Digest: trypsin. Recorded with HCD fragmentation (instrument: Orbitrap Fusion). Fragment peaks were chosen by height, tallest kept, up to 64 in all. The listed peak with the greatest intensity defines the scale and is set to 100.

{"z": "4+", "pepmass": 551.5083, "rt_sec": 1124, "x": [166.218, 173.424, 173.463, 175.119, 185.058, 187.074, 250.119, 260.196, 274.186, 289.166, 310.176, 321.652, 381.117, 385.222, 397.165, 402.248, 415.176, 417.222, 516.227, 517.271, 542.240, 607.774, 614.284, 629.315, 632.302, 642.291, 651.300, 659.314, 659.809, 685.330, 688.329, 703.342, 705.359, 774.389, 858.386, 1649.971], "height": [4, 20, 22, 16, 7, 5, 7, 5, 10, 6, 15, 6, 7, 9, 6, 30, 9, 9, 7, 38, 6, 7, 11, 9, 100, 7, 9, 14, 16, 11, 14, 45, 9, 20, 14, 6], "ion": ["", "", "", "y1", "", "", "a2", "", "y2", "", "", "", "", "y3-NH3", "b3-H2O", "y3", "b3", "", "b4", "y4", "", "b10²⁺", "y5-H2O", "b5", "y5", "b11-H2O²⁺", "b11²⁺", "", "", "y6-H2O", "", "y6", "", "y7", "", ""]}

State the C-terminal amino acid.
R = arginine.

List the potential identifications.
NYHTLMNPKDSQAADDQVR, high, 99%

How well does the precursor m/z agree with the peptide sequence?
Theory gives m/z 551.5104; the error is then -3.8 ppm.